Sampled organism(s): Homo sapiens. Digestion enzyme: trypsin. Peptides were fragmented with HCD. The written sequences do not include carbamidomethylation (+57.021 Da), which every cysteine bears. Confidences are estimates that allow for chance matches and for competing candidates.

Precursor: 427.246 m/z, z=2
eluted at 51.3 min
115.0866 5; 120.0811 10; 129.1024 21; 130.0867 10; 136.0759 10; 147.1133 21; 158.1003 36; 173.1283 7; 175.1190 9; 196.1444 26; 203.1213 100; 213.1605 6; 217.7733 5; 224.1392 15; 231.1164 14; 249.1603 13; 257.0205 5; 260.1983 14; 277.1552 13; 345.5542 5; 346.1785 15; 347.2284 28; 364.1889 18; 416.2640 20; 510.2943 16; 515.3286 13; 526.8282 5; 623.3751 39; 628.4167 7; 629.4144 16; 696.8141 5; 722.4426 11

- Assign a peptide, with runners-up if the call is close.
  MVLYSLK, 99%

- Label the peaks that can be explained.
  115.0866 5 none; 120.0811 10 none; 129.1024 21 y(1)-H2O; 130.0867 10 y(1)-NH3; 136.0759 10 Y immonium; 147.1133 21 y(1); 158.1003 36 none; 173.1283 7 none; 175.1190 9 none; 196.1444 26 none; 203.1213 100 a(2); 213.1605 6 internal-VL; 217.7733 5 none; 224.1392 15 none; 231.1164 14 b(2); 249.1603 13 internal-LY-CO; 257.0205 5 none; 260.1983 14 y(2); 277.1552 13 internal-LY; 345.5542 5 none; 346.1785 15 internal-LYS-H2O; 347.2284 28 y(3); 364.1889 18 internal-LYS; 416.2640 20 none; 510.2943 16 y(4); 515.3286 13 none; 526.8282 5 none; 623.3751 39 y(5); 628.4167 7 none; 629.4144 16 none; 696.8141 5 none; 722.4426 11 y(6)

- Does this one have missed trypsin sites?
  No missed cleavages.

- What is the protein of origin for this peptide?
  Protocadherin Fat 4 (FAT4, Q6V0I7), residues 927 to 933.

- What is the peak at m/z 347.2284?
  m/z 347.2284, ion y(3), the last 3 residues (SLK), charge 1+.

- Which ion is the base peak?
  m/z 203.1213 is due to a(2), that is, the first 2 residues (MV), charge 1+, minus CO.